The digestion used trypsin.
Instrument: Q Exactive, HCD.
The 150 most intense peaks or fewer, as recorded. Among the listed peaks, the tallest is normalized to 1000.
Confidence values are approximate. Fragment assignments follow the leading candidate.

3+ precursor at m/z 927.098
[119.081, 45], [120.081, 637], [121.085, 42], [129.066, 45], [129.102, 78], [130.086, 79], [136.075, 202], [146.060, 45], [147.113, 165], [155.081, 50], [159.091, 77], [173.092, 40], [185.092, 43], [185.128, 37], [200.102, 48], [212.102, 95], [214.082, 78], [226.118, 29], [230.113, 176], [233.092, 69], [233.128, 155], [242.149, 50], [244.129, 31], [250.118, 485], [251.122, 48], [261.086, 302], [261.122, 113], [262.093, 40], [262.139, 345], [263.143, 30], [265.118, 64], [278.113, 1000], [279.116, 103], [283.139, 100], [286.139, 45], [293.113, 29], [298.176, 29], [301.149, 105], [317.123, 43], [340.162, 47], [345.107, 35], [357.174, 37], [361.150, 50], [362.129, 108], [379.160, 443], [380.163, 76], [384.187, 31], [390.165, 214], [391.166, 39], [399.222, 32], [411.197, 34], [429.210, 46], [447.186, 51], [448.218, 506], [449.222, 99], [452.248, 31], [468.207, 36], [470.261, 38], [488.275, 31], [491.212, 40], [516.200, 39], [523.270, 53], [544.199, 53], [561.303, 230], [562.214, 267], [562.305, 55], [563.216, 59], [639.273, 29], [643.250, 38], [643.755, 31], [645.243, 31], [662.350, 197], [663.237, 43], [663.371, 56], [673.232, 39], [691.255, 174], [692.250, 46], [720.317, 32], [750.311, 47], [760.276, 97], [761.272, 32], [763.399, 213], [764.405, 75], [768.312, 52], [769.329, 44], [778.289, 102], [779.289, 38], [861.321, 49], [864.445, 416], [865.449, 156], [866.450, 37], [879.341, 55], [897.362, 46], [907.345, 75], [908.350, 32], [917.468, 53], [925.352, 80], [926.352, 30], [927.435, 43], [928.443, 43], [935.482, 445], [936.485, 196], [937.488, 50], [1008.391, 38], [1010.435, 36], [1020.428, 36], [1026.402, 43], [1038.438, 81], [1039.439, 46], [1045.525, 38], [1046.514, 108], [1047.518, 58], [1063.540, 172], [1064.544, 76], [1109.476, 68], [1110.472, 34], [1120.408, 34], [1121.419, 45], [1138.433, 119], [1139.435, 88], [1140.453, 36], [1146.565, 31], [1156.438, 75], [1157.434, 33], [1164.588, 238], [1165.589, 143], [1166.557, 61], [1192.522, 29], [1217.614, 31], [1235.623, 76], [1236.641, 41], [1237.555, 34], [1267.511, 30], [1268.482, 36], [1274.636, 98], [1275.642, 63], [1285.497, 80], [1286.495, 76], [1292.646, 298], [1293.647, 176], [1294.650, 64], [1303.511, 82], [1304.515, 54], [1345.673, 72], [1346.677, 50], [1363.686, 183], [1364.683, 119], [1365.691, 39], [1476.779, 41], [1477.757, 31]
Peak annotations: 147.113 y1, 262.139 y2, 448.218 y3, 561.303 y4, 662.350 y5, 763.399 y6, 864.445 y7, 935.482 y8, 1063.540 y9, 1164.588 y10, 1235.623 y11, 1292.646 y12, 1363.686 y13, 1476.779 y14, 278.113 b2, 379.160 b3, 639.273 b5, 768.312 b6, 1156.438 b10, 1303.511 b11, 129.102 y1-H2O, 130.086 y1-NH3, 244.129 y2-H2O, 917.468 y8-H2O, 1045.525 y9-H2O, 1046.514 y9-NH3, 523.270 y9-H2O++, 1217.614 y11-H2O, 1274.636 y12-H2O, 1345.673 y13-H2O, 261.086 b2-NH3, 361.150 b3-H2O, 750.311 b6-H2O, 1138.433 b10-H2O, 1285.497 b11-H2O, 250.118 a2, 129.066 AG internal, 155.081 AT-H2O internal, 173.092 AT internal, 185.128 LA internal, 200.102 QA internal, 212.102 TQ-H2O internal, 230.113 TQ internal, 233.128 PY-CO internal, 242.149 LAG internal, 261.122 PY internal, 265.118 YT internal, 283.139 ATQ-H2O internal, 293.113 YE internal, 301.149 ATQ internal, 390.165 PYE internal, 447.186 PYEG internal, 491.212 TPYE internal, 562.214 PYEGD internal, 691.255 PYEGDE internal, 120.081 imm F, 136.075 imm Y, 159.091 imm W, 121.085 imm F isotope, 251.122 a2 isotope, 263.143 y2 isotope, 279.116 b2 isotope, 380.163 b3 isotope, 391.166 PYE internal isotope, 449.222 y3 isotope, 562.305 y4 isotope, 563.216 PYEGD internal isotope, 764.405 y6 isotope, 865.449 y7 isotope, 866.450 y7 2nd isotope, 936.485 y8 isotope, 937.488 y8 2nd isotope, 1047.518 y9-NH3 isotope, 1064.544 y9 isotope, 1139.435 b10-H2O isotope, 1157.434 b10 isotope, 1165.589 y10 isotope, 1275.642 y12-H2O isotope, 1286.495 b11-H2O isotope, 1293.647 y12 isotope, 1294.650 y12 2nd isotope, 1304.515 b11 isotope, 1346.677 y13-H2O isotope, 1364.683 y13 isotope, 1365.691 y13 2nd isotope
Putative peptide: NYTPYEGDESFLAGATQATTTLWDK [99%]
Calculated monoisotopic mass: 2778.2661 Da
Share of listed intensity explained: 80%
Cleavages seen: 19 of 24
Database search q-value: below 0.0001
Neutral mass: 2778.272 Da
Order not fixed by the main ion series: N1-Y2, P4-Y5, G7-S10